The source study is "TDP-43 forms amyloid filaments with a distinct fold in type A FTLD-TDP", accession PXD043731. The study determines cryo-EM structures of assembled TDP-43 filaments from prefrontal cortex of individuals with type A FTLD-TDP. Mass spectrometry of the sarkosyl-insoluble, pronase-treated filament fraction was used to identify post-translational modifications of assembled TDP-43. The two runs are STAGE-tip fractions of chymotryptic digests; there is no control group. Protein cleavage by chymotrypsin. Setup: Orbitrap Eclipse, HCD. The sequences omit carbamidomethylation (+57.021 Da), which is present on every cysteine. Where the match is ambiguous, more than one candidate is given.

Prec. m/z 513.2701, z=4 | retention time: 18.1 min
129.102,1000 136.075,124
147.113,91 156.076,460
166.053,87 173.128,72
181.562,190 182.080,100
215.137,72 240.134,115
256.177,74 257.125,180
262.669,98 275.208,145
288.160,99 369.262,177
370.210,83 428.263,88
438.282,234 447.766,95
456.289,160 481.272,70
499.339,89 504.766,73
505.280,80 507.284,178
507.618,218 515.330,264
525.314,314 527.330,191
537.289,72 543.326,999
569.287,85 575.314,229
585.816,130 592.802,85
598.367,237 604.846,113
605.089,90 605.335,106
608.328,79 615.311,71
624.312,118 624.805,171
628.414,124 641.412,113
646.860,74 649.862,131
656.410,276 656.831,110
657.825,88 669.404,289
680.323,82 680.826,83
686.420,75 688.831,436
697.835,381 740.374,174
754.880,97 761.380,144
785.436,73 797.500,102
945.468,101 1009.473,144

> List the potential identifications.
RVISSIEQKTM(ox)ADGNEKK [99%]

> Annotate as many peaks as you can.
y1 = 147.113, y2 = 275.208, y5 = 575.314, y5²⁺ = 288.160, y7 = 761.380, y9 = 1009.473, y10²⁺ = 569.287, y12²⁺ = 697.835, b2 = 256.177, b3 = 369.262, b4 = 456.289, b5 = 543.326, b6 = 656.410, y1-H2O = 129.102, y9-CH4SO = 945.468, y11-H2O²⁺ = 624.312, y11-NH3²⁺ = 624.805, y12-H2O²⁺ = 688.831, b4-H2O = 438.282, b5-H2O = 525.314, a5 = 515.330, a6 = 628.414

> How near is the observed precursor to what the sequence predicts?
Theoretical m/z 513.2704; mass error -0.6 ppm.

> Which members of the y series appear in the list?
y1, y2, y5, y7, y9, y10 and y12.

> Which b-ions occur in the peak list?
b2, b3, b4, b5 and b6.

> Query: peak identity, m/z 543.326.
The signal at m/z 543.326 is annotated b5: the first 5 residues (RVISS), charge 1+.